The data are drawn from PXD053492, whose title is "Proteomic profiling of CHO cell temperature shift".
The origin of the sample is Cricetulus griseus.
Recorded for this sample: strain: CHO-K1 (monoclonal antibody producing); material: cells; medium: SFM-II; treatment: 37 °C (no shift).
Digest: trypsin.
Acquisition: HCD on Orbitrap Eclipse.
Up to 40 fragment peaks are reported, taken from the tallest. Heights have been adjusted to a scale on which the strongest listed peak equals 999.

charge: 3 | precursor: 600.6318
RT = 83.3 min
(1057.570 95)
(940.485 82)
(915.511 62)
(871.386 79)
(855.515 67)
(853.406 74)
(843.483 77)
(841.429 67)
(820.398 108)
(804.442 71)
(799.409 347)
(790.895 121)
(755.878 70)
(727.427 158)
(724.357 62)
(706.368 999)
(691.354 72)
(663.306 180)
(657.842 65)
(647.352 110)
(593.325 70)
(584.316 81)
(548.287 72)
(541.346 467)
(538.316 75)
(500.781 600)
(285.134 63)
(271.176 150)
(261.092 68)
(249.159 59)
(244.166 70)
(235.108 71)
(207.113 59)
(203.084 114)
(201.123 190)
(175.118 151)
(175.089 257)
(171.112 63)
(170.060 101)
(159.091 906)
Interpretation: AMWPEQSDKWPVAVR
ID confidence: confident
Lower-ranked matches: none in contention
Mods: none
Calculated mass: 1798.8825 Da
Matched intensity: 62%
Bond coverage: 9 of 14
Termini: one end was not made by the enzyme
Fragment annotation: 706.368: y12^2+, 159.091: immonium W, 541.346: y5, 799.409: y13^2+, 175.089: a2, 727.427: y6, 175.118: y1, 271.176: y5^2+, 790.895: y13-17^2+, 203.084: b2, 1057.570: y9, 584.316: y10-18^2+, 593.325: y10^2+, 855.515: y7, 657.842: y11^2+, 171.112: internal VA